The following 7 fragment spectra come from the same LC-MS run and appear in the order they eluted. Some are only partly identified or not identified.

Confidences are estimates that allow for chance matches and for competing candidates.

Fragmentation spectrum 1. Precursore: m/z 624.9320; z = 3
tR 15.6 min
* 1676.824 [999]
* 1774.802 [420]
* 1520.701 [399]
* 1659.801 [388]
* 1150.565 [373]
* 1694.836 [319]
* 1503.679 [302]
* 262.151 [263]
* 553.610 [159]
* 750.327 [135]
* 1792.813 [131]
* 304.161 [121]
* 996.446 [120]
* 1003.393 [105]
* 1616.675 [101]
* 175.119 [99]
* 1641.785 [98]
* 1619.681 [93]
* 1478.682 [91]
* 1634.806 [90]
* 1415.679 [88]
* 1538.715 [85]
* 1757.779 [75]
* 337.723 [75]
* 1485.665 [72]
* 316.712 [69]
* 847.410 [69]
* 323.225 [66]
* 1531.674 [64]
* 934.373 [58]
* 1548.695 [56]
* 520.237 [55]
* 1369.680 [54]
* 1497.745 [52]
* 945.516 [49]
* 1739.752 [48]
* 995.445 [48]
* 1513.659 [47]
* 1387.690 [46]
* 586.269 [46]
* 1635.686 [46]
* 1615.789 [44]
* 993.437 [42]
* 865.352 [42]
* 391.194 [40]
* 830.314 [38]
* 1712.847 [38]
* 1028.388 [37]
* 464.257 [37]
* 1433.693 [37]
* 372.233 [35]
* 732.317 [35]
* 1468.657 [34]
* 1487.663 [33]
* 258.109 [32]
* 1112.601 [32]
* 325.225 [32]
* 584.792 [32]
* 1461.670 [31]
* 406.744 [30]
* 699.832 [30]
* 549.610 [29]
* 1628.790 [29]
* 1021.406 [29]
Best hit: [+304.2071]-GRRS[+79.9663]S[+79.9663]DTEEESR (0.90)
Theoretical neutral mass: 1871.7737 Da
Precursor error: +0.3 ppm
Intensity explained: 13%
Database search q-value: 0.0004
Ion assignments:
175.119,y1
262.151,y2
391.194,y3
520.237,y4
750.327,y6
865.352,y7
337.723,b3++
732.317,y6-H2O
934.373,y8-H3PO4
372.233,b4-H3PO4++
1513.659,b10-H3PO4

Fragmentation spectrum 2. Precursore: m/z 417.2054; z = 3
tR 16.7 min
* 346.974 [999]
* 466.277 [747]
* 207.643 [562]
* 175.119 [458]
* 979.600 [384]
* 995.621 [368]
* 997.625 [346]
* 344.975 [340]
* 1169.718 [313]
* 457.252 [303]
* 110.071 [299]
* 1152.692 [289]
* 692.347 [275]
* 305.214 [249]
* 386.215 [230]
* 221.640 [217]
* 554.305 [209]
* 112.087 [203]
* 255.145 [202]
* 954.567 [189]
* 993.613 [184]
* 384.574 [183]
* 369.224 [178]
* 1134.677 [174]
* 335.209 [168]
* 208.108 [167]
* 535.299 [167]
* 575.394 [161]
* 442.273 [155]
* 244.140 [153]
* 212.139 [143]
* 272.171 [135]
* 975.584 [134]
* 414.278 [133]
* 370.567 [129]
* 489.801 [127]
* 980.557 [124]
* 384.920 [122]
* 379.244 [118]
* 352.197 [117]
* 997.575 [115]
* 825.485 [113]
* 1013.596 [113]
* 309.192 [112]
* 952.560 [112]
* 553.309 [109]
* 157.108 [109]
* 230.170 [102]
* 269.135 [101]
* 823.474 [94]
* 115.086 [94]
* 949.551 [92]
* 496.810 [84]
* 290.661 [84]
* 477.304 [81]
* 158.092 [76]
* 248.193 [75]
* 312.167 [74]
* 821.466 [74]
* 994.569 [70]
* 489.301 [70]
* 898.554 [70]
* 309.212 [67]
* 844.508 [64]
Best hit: [+304.2071]-HS[+79.9663]SPAGGPR (0.65); or [+304.2071]-HSS[+79.9663]PAGGPR (0.35)
Ion assignments for the leading candidate:
175.119,y1
272.171,y2
386.215,y4
457.252,y5
554.305,y6
442.273,b1
221.640,b1++
157.108,y1-H2O
158.092,y1-NH3
255.145,y2-NH3
312.167,y3-NH3
414.278,a1
110.071,Imm-H
112.087,Imm-R-NH3
305.214,tag ion

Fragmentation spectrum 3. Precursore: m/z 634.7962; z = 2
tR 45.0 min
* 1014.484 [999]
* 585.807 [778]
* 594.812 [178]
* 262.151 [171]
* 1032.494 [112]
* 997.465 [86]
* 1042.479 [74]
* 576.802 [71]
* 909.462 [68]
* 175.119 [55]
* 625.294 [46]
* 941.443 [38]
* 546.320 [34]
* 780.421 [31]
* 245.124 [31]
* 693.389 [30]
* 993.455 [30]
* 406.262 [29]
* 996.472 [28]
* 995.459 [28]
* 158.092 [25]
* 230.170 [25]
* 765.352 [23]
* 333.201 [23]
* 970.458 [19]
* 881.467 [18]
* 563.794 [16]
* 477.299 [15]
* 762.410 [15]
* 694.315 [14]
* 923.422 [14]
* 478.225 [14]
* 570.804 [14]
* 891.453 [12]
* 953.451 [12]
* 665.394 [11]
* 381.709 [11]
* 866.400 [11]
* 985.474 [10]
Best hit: [+304.2071]-TAS[+79.9663]FSESR (0.99)
Theoretical neutral mass: 1267.5770 Da
Precursor error: +0.6 ppm
Intensity explained: 42%
Ion assignments:
175.119,y1
262.151,y2
478.225,y4
625.294,y5
406.262,b1
477.299,b2
158.092,y1-NH3
245.124,y2-NH3
694.315,y6-H3PO4
765.352,y7-H3PO4
546.320,b3-H3PO4
693.389,b4-H3PO4
780.421,b5-H3PO4
909.462,b6-H3PO4
585.807,p-H3PO4++

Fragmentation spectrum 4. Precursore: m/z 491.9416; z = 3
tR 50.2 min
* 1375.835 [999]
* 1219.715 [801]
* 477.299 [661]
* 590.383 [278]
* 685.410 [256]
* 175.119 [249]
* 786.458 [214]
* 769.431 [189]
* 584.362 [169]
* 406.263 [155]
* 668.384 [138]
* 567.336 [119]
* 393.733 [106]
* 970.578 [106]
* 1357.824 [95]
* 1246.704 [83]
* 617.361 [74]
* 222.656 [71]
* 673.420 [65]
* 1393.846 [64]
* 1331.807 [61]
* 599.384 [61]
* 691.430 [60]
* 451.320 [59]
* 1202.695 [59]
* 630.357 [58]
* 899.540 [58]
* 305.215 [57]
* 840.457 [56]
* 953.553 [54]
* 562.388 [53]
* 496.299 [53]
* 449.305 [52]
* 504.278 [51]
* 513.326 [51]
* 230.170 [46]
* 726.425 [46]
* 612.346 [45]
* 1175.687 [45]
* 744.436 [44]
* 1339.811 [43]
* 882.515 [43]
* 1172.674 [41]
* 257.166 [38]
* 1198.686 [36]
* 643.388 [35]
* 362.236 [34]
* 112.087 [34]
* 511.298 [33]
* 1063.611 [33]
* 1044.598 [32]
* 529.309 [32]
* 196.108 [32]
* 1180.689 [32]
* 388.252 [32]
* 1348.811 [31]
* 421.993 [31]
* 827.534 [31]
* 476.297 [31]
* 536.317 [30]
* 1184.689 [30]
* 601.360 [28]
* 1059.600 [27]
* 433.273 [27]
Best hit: [+304.2071]-TAITTAS[+79.9663]IRR (0.99)
Theoretical neutral mass: 1472.8037 Da
Precursor error: -0.5 ppm
Intensity explained: 41%
Ion assignments:
175.119,y1
222.656,y3++
406.263,b1
477.299,b2
590.383,b3
691.430,b4
513.326,y4-H3PO4
257.166,y4-H3PO4++
584.362,y5-H3PO4
685.410,y6-H3PO4
786.458,y7-H3PO4
393.733,y7-H3PO4++
899.540,y8-H3PO4
970.578,y9-H3PO4
673.420,b4-H2O
601.360,b9-H3PO4++
449.305,a2
562.388,a3
112.087,Imm-R-NH3
305.215,tag ion

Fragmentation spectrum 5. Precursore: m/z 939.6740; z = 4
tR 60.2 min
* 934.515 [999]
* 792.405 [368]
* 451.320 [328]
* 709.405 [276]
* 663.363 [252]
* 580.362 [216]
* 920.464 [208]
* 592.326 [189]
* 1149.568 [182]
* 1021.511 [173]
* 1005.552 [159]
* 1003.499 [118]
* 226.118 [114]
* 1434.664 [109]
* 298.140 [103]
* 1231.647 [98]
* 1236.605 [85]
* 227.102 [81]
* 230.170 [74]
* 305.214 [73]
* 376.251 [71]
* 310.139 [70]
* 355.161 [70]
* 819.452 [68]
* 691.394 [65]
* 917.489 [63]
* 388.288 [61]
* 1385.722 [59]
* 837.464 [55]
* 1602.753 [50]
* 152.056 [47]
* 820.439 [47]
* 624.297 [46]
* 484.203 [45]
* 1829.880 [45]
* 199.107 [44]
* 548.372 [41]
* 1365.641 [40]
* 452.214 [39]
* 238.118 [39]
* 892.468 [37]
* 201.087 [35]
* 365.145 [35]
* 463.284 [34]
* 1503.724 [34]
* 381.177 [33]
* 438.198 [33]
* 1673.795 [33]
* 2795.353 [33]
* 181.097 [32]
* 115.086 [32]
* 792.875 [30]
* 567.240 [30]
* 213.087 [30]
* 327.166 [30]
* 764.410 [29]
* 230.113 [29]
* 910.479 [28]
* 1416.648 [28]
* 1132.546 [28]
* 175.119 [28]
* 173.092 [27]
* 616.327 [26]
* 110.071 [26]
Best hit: [+304.2071]-ASEAEQTQSES[+79.9663]PAAEEATAAT[+79.9663]PEAPQEEK[+304.2071] (0.95)
Theoretical neutral mass: 3754.6633 Da
Precursor error: +1.0 ppm
Intensity explained: 85%
Ion assignments:
451.320,y1
580.362,y2
709.405,y3
837.464,y4
934.515,y5
1005.552,y6
1231.647,y8
616.327,y8++
376.251,b1
463.284,b2
592.326,b3
663.363,b4
792.405,b5
920.464,b6
1021.511,b7
1149.568,b8
1236.605,b9
1365.641,b10
691.394,y3-H2O
819.452,y4-H2O
820.439,y4-NH3
917.489,y5-NH3
1385.722,y10-H3PO4
1003.499,b7-H2O
1132.546,b8-NH3
1434.664,b11-H3PO4
1602.753,b13-H3PO4
1673.795,b14-H3PO4
764.410,a5
892.468,a6
173.092,internal-AT
199.107,internal-PE-CO
201.087,internal-EA
226.118,internal-PQ
227.102,internal-PE
230.113,internal-QT
298.140,internal-PEA
355.161,internal-PQE
484.203,internal-PQEE
305.214,tag ion

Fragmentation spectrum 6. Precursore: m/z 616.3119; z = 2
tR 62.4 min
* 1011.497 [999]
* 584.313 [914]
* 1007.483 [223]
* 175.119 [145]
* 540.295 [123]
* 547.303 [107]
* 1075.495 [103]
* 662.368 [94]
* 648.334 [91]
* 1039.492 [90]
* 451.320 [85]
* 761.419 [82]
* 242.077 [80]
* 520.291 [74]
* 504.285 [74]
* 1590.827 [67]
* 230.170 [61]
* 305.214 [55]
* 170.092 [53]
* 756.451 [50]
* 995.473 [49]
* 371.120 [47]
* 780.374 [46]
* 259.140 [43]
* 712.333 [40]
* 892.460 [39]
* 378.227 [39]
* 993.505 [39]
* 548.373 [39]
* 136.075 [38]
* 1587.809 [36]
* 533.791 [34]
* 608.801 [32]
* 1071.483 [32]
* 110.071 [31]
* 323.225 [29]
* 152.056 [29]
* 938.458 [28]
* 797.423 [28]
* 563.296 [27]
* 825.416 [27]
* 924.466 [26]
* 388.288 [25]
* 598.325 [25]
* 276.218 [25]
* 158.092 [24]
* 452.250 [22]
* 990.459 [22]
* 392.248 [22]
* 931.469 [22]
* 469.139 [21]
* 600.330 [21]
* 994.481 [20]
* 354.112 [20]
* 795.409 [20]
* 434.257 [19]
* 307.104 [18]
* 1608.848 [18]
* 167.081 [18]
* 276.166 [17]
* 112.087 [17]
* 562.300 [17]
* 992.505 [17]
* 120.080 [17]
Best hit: [+304.2071]-M[+15.9949]MEIMTR (0.90)
Theoretical neutral mass: 1230.6095 Da
Precursor error: -0.2 ppm
Intensity explained: 37%
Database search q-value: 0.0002
Ion assignments:
175.119,y1
276.166,y2
520.291,y4
780.374,y6
452.250,b1
712.333,b3
825.416,b4
158.092,y1-NH3
259.140,y2-NH3
648.334,b3-CH4SO
761.419,b4-CH4SO
892.460,b5-CH4SO
993.505,b6-CH4SO
1039.492,b6-H2O
797.423,a4
584.313,p-CH4SO++
112.087,Imm-R-NH3
305.214,tag ion

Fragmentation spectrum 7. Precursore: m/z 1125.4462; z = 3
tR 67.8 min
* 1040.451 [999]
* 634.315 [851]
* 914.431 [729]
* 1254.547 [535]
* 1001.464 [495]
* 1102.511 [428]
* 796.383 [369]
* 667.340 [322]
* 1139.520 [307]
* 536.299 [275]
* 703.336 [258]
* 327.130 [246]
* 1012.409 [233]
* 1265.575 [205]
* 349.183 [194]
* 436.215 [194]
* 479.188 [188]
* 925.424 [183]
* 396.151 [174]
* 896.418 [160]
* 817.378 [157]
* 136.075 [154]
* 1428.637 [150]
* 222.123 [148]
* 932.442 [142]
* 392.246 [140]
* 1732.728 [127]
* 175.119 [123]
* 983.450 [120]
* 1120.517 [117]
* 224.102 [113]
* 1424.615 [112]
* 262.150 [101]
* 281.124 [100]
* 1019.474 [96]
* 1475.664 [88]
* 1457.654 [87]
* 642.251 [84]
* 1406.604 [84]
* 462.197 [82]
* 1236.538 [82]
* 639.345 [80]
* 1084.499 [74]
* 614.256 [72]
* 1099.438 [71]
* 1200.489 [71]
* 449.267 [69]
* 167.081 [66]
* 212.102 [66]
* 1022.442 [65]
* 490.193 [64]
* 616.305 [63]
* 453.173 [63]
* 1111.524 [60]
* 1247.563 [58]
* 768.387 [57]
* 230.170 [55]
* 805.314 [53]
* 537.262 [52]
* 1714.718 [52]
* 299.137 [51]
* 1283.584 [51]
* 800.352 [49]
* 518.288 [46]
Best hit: [+304.2071]-SGSMEEDVDTS[+79.9663]PGGDYYTSPNS[+79.9663]PTSSSR (0.95); or [+304.2071]-SGSMEEDVDT[+79.9663]SPGGDYYTSPNS[+79.9663]PTSSSR (0.05)
Theoretical neutral mass: 3373.3179 Da
Precursor error: -0.3 ppm
Intensity explained: 78%
Ion assignments for the leading candidate:
175.119,y1
262.150,y2
349.183,y3
436.215,y4
537.262,y5
634.315,y6
1012.409,y9
1099.438,y10
1200.489,y11
392.246,b1
449.267,b2
536.299,b3
667.340,b4
796.383,b5
925.424,b6
1040.451,b7
1139.520,b8
1254.547,b9
616.305,y6-H2O
703.336,y7-H3PO4
817.378,y8-H3PO4
914.431,y9-H3PO4
1001.464,y10-H3PO4
1102.511,y11-H3PO4
1265.575,y12-H3PO4
1428.637,y13-H3PO4
518.288,b3-H2O
1022.442,b7-H2O
1236.538,b9-H2O
1424.615,b11-H3PO4
639.345,a4
768.387,a5
1111.524,a8
212.102,internal-PN
281.124,internal-SPN-H2O
299.137,internal-SPN
327.130,internal-PGGD
490.193,internal-PGGDY
136.075,Imm-Y

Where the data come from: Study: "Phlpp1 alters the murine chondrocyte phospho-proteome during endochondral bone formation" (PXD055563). The origin of the sample is Mus musculus. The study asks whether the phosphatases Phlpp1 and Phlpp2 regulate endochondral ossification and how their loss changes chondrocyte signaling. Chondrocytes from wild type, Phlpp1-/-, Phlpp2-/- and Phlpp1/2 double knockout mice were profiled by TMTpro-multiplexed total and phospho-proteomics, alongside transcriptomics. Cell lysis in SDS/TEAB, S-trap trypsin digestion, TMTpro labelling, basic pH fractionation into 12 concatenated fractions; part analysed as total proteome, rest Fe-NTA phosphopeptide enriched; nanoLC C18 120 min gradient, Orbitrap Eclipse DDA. Sample details: material: chondrocytes; extract: phosphopeptide enriched (Fe-NTA); fraction: 10. The peptides result from digestion with trypsin.